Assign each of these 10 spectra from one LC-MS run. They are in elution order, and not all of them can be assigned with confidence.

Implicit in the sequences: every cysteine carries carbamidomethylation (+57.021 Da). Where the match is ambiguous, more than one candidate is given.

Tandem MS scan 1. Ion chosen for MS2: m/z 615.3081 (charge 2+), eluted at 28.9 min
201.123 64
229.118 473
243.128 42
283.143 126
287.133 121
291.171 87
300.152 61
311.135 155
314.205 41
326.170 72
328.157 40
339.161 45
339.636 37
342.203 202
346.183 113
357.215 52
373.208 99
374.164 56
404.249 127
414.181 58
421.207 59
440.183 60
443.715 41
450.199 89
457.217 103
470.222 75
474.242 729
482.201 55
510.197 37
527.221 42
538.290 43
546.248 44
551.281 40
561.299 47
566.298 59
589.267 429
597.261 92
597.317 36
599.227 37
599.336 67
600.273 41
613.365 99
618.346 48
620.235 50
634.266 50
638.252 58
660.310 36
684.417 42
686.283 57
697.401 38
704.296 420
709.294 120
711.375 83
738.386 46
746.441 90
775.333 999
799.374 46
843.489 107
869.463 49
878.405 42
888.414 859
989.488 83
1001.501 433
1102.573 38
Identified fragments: 201.123 (a2), 229.118 (b2), 314.205 (a3), 342.203 (b3), 346.183 (y3), 457.217 (y4-NH3), 474.242 (y4), 589.267 (y5), 686.283 (y6-H2O), 704.296 (y6), 775.333 (y7), 888.414 (y8), 1001.501 (y9)
Candidate: VEIIAN[Deamidated]DQGNR
Confidence: 99%
Precursor error: -2.5 ppm

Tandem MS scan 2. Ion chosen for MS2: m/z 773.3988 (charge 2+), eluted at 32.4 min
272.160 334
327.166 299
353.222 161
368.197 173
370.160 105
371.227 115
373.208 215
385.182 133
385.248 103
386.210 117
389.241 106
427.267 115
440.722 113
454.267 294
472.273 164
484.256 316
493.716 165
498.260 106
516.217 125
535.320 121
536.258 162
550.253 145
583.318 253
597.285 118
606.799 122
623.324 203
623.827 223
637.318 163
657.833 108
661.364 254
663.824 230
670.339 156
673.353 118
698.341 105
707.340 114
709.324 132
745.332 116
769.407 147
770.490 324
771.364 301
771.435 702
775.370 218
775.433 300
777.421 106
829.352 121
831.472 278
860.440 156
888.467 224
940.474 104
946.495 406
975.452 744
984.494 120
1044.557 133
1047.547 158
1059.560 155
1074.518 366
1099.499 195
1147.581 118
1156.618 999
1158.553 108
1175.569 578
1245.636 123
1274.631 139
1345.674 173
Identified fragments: 272.160 (b3), 353.222 (b4-H2O), 371.227 (b4), 454.267 (b5-H2O), 472.273 (b5), 673.353 (y12++), 860.440 (y7), 975.452 (y8), 1074.518 (y9), 1158.553 (y10-NH3), 1175.569 (y10), 1274.631 (y11), 1345.674 (y12)
Candidate: TVAVTVN[Deamidated]GEIYNHK
Confidence: 65%
Other possibilities: TVAVTVNGEIYN[Deamidated]HK (15%); another sequence or form (20%)
The site of the modification is ambiguous.

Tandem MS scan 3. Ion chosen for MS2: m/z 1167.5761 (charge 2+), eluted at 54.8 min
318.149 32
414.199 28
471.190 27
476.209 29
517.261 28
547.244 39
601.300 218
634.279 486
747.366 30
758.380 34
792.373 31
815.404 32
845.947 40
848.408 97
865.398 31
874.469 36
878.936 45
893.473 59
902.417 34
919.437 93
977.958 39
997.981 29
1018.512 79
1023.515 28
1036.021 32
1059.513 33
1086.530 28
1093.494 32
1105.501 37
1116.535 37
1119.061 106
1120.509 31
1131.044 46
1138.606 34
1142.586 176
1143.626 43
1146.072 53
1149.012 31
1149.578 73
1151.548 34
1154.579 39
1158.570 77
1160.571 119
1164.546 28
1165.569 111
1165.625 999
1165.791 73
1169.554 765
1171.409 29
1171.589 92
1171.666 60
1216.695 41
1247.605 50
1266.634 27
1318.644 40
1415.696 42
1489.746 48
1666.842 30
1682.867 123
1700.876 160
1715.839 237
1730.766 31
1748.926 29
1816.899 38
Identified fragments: 318.149 (b3), 476.209 (y4), 547.244 (y5), 601.300 (b6-H2O), 634.279 (y6), 747.366 (y7), 848.408 (y8), 902.417 (y9-NH3), 919.437 (y9), 1018.512 (y10), 1158.570 (precursor-H2O++), 1247.605 (y12), 1415.696 (b13), 1489.746 (y14), 1682.867 (b16-H2O), 1700.876 (b16), 1715.839 (y16), 1816.899 (y17)
Candidate: AVM[Oxidation]ISTPEEITQVATISAN[Deamidated]GER
Confidence: 95%
Precursor error: -1.9 ppm

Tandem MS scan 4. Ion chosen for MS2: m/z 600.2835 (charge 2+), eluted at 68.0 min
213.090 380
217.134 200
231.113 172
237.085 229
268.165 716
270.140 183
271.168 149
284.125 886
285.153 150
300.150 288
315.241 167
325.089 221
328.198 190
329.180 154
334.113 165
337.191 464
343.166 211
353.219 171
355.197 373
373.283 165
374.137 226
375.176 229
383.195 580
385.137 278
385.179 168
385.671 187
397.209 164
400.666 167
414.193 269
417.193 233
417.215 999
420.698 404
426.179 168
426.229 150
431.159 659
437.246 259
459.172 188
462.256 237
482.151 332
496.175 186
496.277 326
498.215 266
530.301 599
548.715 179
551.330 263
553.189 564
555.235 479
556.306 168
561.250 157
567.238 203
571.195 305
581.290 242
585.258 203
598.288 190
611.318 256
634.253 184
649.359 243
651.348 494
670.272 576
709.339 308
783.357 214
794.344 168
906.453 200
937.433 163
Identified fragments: 268.165 (internal IPG), 284.125 (internal PDA), 383.195 (internal PDAV), 385.137 (b4), 417.215 (y4), 482.151 (b5-H2O), 496.277 (internal PDAVI), 530.301 (y5), 553.189 (b6-H2O), 571.195 (b6), 670.272 (b7), 783.357 (b8), 937.433 (b10)
Candidate: GDDPDAVIPGLM
Confidence: 80%
Other possibilities: another sequence or form (20%)

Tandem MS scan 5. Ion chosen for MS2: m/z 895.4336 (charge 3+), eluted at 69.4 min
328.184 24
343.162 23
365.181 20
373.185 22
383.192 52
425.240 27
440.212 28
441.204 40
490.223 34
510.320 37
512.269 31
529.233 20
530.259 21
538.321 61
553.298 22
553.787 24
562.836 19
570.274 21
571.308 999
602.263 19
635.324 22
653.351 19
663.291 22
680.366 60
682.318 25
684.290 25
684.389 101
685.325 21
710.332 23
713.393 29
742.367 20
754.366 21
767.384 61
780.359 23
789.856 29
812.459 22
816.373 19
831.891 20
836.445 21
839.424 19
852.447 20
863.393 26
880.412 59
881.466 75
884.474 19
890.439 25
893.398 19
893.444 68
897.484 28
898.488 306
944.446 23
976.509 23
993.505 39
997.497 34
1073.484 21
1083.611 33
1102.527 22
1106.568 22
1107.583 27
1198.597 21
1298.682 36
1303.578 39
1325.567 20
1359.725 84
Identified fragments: 365.181 (b3-H2O), 383.192 (b3), 490.223 (y4), 530.259 (b4), 553.787 (y9++), 680.366 (y12++), 863.393 (b7-H2O), 880.412 (y7), 893.444 (y16-H2O++), 993.505 (y8), 1106.568 (y9), 1325.567 (b11), 1359.725 (y12)
Candidate: [Delta:H(2)C(2)]-EQVFSTYSDNQPGVLIQVYEGER
Confidence: 40%
Other possibilities: another sequence or form (60%)

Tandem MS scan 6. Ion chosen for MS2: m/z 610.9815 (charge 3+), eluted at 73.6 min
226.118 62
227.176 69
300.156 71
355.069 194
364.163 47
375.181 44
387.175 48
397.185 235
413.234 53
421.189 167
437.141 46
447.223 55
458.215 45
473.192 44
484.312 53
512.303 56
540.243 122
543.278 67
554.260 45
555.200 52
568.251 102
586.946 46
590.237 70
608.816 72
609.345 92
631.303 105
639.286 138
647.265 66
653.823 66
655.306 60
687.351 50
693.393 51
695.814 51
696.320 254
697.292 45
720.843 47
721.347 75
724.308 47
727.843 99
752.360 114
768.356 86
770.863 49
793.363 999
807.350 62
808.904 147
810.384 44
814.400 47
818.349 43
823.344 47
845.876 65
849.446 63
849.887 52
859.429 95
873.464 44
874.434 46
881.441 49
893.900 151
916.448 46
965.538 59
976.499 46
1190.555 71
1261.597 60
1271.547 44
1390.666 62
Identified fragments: 540.243 (y4), 631.303 (y11++), 695.814 (y12++), 752.360 (y13++), 768.356 (y6), 808.904 (y14++), 859.429 (y15++), 881.441 (y7), 1190.555 (y10), 1261.597 (y11)
Candidate: ITLLEAGDHILN[Deamidated]MFDK
Confidence: 98%
Precursor error: -0.4 ppm

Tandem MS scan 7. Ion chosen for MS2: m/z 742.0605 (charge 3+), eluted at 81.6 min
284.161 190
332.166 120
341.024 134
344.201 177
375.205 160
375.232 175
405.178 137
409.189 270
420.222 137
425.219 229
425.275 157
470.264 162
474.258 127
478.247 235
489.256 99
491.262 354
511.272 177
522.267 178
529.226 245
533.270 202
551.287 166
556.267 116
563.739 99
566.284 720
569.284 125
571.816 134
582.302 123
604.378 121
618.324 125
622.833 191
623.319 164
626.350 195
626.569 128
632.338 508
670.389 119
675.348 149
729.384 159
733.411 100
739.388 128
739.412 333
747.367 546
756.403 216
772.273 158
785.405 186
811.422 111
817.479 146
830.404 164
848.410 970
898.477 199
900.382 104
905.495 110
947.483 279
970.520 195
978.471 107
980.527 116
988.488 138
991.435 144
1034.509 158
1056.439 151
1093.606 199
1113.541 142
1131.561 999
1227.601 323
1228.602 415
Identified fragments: 284.161 (internal PSV), 375.205 (y3), 409.189 (b3), 425.275 (internal TPLL), 474.258 (y4), 522.267 (b4), 566.284 (y11++), 622.833 (y12++), 632.338 (y6), 747.367 (y7), 830.404 (y8-H2O), 848.410 (y8), 947.483 (y9), 980.527 (b8), 1034.509 (y10), 1093.606 (b9), 1113.541 (y11-H2O), 1131.561 (y11), 1227.601 (y12-NH3), 1228.602 (y12-NH3 iso1)
Candidate: NFFLFTPLLPSVTN[Deamidated]GTVEAR
Confidence: 99%
Precursor error: +0.9 ppm

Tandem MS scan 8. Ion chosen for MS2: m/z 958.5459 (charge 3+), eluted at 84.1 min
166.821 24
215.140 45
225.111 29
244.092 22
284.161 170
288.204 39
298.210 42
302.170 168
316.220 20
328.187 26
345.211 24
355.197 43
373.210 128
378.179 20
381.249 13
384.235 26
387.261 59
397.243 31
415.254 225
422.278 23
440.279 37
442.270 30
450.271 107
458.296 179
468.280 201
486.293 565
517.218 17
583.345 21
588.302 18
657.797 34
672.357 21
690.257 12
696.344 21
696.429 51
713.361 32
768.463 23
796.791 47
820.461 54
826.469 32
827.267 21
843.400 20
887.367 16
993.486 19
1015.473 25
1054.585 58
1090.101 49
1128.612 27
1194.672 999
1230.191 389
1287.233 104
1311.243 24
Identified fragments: 215.140 (internal TL), 284.161 (b3-H2O), 288.204 (y2), 298.210 (internal LLA), 302.170 (b3), 328.187 (internal VID), 355.197 (internal PEK), 381.249 (internal PLAV), 387.261 (a4), 397.243 (b4-H2O), 415.254 (b4), 458.296 (a5), 468.280 (b5-H2O), 486.293 (b5), 583.345 (b6), 696.429 (b7), 1194.672 (y22++), 1230.191 (y23++)
Candidate: STLLAPLAVDAVLSVIDPEKPEIVDLR
Confidence: 60%
Other possibilities: another sequence or form (40%)

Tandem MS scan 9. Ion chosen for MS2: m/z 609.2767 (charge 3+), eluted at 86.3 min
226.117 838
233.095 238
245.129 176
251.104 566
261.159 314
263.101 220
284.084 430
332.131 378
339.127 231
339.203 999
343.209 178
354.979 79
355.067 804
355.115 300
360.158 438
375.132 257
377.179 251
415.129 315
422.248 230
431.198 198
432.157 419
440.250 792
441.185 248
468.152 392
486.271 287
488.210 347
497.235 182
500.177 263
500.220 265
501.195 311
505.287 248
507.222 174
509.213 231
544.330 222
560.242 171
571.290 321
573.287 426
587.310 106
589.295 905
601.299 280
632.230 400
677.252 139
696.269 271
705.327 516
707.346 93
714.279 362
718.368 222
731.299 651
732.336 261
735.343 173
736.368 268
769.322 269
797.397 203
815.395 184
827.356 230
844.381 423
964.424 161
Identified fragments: 233.095 (y2-H2O), 251.104 (y2), 284.084 (b3-NH3), 339.203 (internal PQL), 360.158 (internal LMD), 375.132 (internal NEM), 415.129 (b4-NH3), 432.157 (b4), 440.250 (internal PQLT), 486.271 (internal FPQL), 488.210 (internal DFPQ), 507.222 (internal LMDF), 571.290 (y5-H2O), 589.295 (y5), 632.230 (b6), 714.279 (b7-NH3), 731.299 (b7), 736.368 (y6), 827.356 (b8-NH3), 844.381 (b8), 964.424 (y8-H2O)
Candidate: GNEMAEVLMDFPQLTM
Confidence: 90%
Precursor error: -0.7 ppm

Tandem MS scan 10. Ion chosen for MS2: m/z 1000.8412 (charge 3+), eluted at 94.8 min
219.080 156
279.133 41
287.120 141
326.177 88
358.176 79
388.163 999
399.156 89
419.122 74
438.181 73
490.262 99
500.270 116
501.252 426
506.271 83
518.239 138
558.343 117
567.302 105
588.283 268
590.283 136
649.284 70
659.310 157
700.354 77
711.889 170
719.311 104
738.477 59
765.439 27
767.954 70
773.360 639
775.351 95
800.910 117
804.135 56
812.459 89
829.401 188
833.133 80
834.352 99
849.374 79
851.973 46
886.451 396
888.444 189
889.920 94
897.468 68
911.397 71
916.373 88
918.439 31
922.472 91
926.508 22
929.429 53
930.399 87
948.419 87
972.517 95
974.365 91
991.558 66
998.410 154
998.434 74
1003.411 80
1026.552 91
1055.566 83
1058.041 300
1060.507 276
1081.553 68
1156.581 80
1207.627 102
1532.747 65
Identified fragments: 219.080 (b2), 287.120 (y2), 388.163 (y3), 500.270 (y9++), 501.252 (y4), 518.239 (b4), 588.283 (y5), 659.310 (y6), 719.311 (b6), 773.360 (y7), 834.352 (b7), 886.451 (y8), 897.468 (y16-H2O++), 929.429 (b8-H2O), 930.399 (b8-NH3), 1060.507 (b9), 1532.747 (b13)
Candidate: SMIWNSDLIETLELENLLINASITMH
Confidence: 99%
Precursor error: +1.1 ppm

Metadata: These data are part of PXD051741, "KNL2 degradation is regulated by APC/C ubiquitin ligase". Source species: Arabidopsis thaliana. The sample: extract: IgG bead affinity purification, in-gel tryptic digest. Digestion protease: trypsin. MS instrument: maXis.